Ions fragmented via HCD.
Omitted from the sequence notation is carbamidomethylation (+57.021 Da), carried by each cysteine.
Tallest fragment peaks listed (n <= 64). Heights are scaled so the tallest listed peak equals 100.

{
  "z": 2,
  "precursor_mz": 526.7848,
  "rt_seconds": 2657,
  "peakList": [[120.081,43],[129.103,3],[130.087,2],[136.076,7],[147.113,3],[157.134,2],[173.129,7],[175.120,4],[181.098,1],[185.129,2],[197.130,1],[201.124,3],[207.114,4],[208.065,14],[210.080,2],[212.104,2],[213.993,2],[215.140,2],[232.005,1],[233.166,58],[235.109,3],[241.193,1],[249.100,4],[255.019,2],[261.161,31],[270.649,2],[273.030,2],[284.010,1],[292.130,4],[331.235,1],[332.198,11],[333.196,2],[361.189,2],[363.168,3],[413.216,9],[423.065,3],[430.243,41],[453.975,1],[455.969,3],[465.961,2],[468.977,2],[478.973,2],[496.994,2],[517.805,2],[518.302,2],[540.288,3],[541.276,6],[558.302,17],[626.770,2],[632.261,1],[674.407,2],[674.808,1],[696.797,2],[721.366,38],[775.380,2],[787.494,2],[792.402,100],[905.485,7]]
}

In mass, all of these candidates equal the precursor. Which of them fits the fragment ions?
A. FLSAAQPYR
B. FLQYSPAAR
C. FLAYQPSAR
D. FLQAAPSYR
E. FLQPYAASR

Chosen: C (FLAYQPSAR). Matched b and y ion counts: 4 for A, 4 for B, 9 for C, 4 for D and 4 for E.

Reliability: high
Fragment annotation:
| m/z | ion |
|---|---|
| 120.081 | Imm-F |
| 136.076 | Imm-Y |
| 157.134 | internal-LA-CO |
| 175.120 | y1 |
| 185.129 | internal-LA |
| 207.114 | y4-NH3++ |
| 233.166 | a2 |
| 235.109 | internal-AY |
| 261.161 | b2 |
| 270.649 | y5-H2O++ |
| 292.130 | internal-YQ |
| 332.198 | b3 |
| 361.189 | y6++ |
| 363.168 | internal-AYQ |
| 413.216 | y4-NH3 |
| 430.243 | y4 |
| 540.288 | y5-H2O |
| 541.276 | y5-NH3 |
| 558.302 | y5 |
| 721.366 | y6 |
| 775.380 | y7-NH3 |
| 792.402 | y7 |
| 905.485 | y8 |